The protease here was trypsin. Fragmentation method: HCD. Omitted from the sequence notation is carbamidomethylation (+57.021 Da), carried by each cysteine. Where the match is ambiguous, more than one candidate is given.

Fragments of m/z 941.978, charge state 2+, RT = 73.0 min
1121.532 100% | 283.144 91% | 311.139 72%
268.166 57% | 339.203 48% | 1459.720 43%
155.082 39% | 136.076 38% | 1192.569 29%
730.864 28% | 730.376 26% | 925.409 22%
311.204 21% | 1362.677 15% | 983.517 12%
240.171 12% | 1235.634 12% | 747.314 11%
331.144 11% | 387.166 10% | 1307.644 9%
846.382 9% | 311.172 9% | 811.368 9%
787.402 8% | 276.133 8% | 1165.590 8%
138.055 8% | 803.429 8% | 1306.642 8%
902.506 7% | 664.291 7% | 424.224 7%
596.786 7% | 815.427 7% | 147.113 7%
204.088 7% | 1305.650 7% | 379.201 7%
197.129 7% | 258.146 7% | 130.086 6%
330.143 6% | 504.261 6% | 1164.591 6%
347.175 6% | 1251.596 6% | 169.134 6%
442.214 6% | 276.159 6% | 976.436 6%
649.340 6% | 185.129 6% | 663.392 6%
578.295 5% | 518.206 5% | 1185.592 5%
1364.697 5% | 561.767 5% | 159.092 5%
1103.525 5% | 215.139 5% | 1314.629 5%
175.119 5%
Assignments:
- y1+ +K, 147.113
- y2+ +E, 276.159
- y4+ +EV, 504.261
- y5+ +C, 664.291
- y6+ +F, 811.368
- y7+ +N, 925.409
- y9+ +PV, 1121.532
- y10+ +A, 1192.569
- y10++, 596.786
- y11+ +L, 1305.650
- y12+ +G, 1362.677
- y13+ +P, 1459.720
- y13++, 730.376
- b2+ +FY, 311.139
- b3+ +L, 424.224
- b5+ +PG, 578.295
- y1-NH3+, 130.086
- y2-H2O+, 258.146
- y9-H2O+, 1103.525
- a2+, 283.144
- int PG, 155.082
- int PV-CO, 169.134
- int LA, 185.129
- int PV, 197.129
- int LPG, 268.166
- int PVN, 311.172
- int PGLA, 339.203
- int PVNFCE, 747.314
- imm Y, 136.076
- y11+ isotope, 1306.642
- y11+ 2nd isotope, 1307.644
Best hit: FYLPGLAPVNFCEVEK [99%]
Calculated monoisotopic mass: 1881.9335 Da
Explained intensity: 72%
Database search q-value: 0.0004
Cleavage: one end was not made by the enzyme
Residues whose order the peaks leave open: F1-Y2, P8-V9, E13-V14